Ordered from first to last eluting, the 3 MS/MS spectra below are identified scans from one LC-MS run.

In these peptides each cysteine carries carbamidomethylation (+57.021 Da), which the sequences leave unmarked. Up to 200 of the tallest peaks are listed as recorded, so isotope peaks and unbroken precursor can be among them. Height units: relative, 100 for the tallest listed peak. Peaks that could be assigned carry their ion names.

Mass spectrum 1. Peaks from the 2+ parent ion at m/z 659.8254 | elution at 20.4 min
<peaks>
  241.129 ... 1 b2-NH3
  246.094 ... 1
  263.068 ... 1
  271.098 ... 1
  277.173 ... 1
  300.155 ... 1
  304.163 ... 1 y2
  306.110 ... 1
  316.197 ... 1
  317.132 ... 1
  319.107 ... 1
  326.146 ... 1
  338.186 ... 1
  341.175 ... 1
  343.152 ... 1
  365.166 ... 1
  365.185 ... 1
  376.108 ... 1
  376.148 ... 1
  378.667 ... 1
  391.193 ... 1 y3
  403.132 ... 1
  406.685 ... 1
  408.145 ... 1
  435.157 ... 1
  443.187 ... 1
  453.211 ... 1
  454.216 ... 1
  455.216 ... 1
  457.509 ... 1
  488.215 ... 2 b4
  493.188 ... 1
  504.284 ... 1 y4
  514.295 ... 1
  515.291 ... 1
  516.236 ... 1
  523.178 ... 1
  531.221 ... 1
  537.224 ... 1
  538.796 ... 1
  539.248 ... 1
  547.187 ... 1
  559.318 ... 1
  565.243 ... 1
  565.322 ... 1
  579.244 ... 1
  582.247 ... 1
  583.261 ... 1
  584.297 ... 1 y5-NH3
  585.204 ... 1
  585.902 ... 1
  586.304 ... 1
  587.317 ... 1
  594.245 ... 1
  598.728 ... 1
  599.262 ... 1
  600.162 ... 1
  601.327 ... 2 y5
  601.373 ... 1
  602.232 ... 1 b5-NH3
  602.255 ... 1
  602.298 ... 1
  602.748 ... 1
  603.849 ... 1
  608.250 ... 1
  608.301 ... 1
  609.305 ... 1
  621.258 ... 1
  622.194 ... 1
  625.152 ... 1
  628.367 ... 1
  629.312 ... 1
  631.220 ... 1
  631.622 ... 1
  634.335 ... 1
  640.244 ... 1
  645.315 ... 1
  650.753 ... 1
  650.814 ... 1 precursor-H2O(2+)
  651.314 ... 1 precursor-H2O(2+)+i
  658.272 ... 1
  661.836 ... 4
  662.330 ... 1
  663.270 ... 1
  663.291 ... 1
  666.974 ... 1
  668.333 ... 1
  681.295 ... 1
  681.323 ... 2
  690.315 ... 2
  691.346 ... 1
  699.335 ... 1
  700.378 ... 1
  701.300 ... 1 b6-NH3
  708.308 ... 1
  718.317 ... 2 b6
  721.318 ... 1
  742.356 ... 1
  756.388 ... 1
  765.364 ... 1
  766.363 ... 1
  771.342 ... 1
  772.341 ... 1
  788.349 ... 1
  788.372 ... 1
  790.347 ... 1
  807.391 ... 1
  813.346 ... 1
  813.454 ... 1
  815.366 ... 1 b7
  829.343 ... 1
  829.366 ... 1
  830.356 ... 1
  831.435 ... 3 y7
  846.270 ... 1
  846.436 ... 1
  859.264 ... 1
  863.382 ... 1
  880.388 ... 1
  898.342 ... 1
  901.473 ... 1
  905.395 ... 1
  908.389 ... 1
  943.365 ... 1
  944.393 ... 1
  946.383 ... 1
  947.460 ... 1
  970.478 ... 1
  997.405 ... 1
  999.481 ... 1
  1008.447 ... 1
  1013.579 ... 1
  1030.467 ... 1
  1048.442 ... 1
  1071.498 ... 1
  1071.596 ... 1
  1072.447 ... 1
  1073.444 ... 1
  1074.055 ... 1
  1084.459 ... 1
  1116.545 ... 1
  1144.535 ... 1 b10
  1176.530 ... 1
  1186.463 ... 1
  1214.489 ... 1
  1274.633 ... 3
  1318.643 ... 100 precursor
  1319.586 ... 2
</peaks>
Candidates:
* TRDDMVPLSER - fairly confident, 90%
Mods: none | Cleavages seen: 6 of 10 | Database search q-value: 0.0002 | Source protein: 2-oxoglutarate dehydrogenase E1 component (sucA, Q57AX5)

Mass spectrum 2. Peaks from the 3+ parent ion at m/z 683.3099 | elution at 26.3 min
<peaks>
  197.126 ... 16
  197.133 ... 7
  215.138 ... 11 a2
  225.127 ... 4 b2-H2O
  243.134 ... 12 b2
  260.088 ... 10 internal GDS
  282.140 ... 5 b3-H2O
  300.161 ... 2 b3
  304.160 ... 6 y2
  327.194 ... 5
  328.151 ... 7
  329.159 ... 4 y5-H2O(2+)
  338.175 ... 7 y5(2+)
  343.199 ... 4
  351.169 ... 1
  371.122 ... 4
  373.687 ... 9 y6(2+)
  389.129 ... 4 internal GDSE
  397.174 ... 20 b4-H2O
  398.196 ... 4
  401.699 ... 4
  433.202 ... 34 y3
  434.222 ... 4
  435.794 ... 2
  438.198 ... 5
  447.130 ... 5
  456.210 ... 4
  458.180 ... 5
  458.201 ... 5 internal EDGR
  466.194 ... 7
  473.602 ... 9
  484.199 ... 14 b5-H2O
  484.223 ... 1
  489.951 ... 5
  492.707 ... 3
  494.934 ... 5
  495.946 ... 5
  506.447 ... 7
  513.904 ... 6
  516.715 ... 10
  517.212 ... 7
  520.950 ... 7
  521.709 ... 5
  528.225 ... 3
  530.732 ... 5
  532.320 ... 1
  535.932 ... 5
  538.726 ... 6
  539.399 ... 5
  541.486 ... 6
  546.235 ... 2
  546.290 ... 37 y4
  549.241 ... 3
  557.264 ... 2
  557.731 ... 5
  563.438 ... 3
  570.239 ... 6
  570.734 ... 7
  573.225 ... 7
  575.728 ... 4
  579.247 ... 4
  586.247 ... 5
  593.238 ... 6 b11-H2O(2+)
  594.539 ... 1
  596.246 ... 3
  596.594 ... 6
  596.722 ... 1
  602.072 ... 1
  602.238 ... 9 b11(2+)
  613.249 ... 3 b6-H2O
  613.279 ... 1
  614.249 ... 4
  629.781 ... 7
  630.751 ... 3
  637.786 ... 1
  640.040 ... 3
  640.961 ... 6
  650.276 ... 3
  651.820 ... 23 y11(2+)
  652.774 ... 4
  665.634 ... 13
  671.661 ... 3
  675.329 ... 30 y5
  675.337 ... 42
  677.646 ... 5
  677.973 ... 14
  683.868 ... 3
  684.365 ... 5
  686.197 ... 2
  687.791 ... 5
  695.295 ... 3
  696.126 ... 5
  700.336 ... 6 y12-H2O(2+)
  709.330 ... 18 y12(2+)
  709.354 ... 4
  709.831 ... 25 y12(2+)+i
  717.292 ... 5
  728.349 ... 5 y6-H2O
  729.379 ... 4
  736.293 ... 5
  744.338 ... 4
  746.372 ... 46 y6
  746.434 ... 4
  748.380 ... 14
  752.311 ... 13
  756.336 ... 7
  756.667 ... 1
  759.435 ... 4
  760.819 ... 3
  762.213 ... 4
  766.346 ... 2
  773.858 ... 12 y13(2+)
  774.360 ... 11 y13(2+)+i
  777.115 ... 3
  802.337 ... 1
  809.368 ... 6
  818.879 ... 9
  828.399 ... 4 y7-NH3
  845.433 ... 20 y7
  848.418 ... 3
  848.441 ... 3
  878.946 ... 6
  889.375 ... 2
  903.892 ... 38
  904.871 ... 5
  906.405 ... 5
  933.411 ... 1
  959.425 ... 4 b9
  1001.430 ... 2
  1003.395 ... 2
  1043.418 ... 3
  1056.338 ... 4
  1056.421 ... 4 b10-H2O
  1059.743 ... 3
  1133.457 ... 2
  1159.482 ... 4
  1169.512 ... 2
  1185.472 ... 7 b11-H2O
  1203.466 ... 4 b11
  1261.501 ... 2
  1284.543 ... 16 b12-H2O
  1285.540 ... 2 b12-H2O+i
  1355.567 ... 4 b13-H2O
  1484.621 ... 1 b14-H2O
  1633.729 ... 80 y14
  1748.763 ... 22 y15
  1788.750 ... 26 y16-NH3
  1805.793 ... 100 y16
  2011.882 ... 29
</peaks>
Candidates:
* ELGDSEDGRDEVAEIEER - confident, 99%
Mods: none | Cleavages seen: 13 of 17 | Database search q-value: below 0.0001 | Source protein: Lon protease (lon, P0C113)

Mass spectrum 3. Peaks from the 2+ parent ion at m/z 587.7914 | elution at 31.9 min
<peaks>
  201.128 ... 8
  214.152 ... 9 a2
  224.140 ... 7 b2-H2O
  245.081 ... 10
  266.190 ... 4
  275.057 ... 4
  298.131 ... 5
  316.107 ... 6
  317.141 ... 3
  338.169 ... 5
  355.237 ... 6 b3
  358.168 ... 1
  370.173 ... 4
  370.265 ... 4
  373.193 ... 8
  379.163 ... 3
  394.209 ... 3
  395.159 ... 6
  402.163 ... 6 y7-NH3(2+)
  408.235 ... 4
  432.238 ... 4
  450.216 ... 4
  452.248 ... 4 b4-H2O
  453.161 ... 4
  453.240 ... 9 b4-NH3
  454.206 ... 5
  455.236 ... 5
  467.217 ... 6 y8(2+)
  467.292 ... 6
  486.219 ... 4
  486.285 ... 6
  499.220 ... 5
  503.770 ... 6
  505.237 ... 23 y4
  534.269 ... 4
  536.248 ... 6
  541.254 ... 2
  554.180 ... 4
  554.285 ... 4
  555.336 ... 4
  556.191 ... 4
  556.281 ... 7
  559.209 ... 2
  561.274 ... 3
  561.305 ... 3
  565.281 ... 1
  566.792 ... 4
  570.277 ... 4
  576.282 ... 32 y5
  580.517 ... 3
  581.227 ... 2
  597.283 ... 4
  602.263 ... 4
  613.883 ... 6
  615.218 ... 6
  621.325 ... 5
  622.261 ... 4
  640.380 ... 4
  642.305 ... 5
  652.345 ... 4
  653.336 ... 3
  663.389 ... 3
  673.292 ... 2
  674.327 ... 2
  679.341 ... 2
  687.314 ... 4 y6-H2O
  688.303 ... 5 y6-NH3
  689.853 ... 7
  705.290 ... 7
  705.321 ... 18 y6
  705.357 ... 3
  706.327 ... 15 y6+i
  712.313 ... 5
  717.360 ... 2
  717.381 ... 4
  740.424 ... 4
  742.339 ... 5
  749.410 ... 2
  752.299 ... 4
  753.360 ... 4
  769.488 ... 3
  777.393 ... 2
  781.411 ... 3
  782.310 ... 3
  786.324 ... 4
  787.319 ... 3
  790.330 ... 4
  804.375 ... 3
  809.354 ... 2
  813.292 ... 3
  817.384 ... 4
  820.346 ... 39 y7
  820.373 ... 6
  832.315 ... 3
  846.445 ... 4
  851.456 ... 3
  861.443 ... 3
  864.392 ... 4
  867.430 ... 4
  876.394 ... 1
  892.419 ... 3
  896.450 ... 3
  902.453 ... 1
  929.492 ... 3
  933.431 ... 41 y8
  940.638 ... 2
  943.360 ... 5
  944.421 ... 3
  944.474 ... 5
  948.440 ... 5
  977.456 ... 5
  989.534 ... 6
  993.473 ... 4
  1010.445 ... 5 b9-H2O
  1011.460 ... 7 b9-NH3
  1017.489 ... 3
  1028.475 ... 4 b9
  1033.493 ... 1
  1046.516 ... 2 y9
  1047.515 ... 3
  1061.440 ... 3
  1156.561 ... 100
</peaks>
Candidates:
* QLLDEAGWDK - confident, 99%
Mods: none | Cleavages seen: 7 of 9 | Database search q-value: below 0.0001 | Source protein: Putative ABC transporter peptide-binding protein BruAb2_0792 (BruAb2_0792, Q577J8)

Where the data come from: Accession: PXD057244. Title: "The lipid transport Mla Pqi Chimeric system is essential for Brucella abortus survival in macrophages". Derived from Brucella abortus. Recorded for this sample: material: cell lysate; extract: Strep-tag affinity pull-down of MpcA (MagStrep XT beads). Protease used: trypsin. Data were collected on timsTOF Pro.